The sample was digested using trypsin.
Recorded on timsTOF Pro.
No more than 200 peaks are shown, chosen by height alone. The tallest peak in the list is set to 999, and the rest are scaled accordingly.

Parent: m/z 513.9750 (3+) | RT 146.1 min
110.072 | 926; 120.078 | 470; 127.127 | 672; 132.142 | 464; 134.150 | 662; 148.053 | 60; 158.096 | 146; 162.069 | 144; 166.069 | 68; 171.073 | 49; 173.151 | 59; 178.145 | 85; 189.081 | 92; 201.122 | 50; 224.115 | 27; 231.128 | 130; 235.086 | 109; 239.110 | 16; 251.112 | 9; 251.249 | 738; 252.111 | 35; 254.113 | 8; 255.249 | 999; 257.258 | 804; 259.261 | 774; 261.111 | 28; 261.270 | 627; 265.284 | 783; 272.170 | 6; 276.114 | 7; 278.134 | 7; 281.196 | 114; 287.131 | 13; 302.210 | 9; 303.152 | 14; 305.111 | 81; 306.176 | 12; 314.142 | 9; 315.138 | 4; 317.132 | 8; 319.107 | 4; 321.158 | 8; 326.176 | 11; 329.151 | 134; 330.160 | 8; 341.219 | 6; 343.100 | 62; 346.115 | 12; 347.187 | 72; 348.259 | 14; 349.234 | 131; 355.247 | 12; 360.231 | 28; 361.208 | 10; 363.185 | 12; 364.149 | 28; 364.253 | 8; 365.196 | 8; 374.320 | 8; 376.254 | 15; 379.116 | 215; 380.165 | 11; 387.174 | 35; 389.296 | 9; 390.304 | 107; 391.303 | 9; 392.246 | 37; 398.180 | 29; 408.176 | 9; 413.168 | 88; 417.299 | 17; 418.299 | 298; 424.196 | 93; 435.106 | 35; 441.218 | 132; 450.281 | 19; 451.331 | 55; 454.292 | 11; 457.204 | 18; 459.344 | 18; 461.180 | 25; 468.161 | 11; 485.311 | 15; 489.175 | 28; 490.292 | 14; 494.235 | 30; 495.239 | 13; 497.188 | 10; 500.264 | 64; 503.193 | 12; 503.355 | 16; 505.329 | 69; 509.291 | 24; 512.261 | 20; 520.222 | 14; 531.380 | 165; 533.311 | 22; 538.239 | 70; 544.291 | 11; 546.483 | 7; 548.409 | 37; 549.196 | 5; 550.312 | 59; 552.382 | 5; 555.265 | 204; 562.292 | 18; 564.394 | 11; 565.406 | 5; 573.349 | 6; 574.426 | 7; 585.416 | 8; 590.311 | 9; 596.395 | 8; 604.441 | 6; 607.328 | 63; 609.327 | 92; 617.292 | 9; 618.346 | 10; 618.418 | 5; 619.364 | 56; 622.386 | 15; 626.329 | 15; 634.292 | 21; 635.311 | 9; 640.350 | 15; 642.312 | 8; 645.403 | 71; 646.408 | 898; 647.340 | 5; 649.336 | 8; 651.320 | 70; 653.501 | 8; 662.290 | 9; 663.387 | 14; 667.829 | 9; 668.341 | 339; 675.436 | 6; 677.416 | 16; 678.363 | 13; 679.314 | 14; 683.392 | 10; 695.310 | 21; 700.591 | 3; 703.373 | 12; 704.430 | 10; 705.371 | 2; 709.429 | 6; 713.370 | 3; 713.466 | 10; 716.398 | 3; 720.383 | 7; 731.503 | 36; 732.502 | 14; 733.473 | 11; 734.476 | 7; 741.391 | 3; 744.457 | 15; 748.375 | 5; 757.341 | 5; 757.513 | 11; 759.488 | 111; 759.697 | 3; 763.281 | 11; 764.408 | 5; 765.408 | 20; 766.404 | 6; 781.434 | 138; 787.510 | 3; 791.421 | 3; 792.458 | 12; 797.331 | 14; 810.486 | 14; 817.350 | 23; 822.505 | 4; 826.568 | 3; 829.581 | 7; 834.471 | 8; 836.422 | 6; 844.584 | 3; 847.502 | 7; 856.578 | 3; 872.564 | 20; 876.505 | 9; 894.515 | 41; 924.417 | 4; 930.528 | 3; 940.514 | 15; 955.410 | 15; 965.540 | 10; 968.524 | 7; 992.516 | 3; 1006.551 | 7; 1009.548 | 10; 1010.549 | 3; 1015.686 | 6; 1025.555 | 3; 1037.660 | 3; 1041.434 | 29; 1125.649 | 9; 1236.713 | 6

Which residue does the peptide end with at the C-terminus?
Arginine [R].

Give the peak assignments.
441.22 y3, 555.27 y4, 278.13 y4(2+), 668.34 y5, 781.43 y6, 894.52 y7, 1009.55 y8, 418.30 b1, 531.38 b2, 646.41 b3, 759.49 b4, 872.56 b5, 683.39 b9(2+), 287.13 y2-NH3, 424.20 y3-NH3, 538.24 y4-NH3, 651.32 y5-NH3, 764.41 y6-NH3, 876.51 y7-H2O, 992.52 y8-NH3, 390.30 a1, 618.42 a3, 844.58 a5, 341.22 LLN internal, 494.24 LNHE internal, 110.07 imm. H, 127.13 reporter, 132.14 reporter, 134.15 reporter, 495.24 LNHE internal isotope, 1010.55 y8 isotope

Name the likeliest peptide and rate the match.
1. [+304.2071]-LLDLLLNHER - 99%

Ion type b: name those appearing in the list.
b1, b2, b3, b4, b5 and b9.

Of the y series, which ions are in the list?
y3, y4, y5, y6, y7 and y8.